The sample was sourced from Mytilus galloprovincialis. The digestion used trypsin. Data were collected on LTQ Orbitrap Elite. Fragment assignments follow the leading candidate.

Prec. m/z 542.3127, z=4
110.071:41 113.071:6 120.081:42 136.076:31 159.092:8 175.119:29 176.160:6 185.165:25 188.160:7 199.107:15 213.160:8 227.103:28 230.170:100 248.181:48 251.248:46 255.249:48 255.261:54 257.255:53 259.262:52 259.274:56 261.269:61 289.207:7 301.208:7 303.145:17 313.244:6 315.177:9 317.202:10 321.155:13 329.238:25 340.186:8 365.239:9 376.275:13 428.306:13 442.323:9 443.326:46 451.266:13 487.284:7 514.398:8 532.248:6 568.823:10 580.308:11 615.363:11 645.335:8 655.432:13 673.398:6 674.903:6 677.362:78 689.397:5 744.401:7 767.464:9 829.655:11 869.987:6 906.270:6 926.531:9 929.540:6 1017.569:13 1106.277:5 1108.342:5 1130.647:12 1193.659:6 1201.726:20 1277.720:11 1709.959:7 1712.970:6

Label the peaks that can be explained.
intact tag: 230.170
y(5): 677.362
immonium F: 120.081
immonium Y: 136.076
y(1): 175.119
a(2): 185.165
y(2)-17: 321.155
y(3): 451.266
b(8)^2+: 615.363
y(4): 580.308
internal LPE: 340.186
b(2): 213.160
b(6): 744.401
internal YRPD: 532.248

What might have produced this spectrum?
VLYRPDQK[TMT6plex]FLPEIYR (firm)

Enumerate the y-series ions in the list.
y1, y3, y4 and y5.

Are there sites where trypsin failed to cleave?
After K8; 1 in total.